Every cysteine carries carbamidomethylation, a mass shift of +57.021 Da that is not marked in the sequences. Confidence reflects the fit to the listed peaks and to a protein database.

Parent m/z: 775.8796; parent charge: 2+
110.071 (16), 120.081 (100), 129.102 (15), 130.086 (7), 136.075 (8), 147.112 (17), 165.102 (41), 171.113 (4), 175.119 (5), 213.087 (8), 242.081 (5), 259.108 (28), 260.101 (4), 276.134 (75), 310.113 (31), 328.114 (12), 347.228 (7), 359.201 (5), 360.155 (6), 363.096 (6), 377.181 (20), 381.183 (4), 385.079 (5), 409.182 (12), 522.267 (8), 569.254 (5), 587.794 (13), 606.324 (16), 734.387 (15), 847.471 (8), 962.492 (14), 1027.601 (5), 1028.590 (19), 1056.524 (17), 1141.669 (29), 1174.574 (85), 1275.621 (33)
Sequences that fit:
* FQTPDDLQCVSIK: 99%
Mods: only the fixed ones
Intensity explained: 68%
Residues the ladder does not order: F1-Q2, P4-D5, C9-V10, S11-I12
Peak annotations: imm. F at 120.081, y1-H2O at 129.102, y1-NH3 at 130.086, y1 at 147.112, internal PD at 213.087, b2-NH3 at 259.108, b2 at 276.134, internal PDD at 328.114, y3 at 347.228, b3-NH3 at 360.155, b3 at 377.181, internal PDDLQ at 569.254, y10++ at 587.794, y5 at 606.324, y6 at 734.387, y7 at 847.471, y8 at 962.492, y10 at 1174.574, y11 at 1275.621
Apparently also in the isolation window: DGHVILQLNSIPSR, 2+, precursor 774.93. Ions: y1 at 175.119, b3 at 310.113, y3 at 359.201, b4 at 409.182, b5 at 522.267

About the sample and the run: The sample was digested using trypsin. Instrument for these spectra: Q Exactive Plus.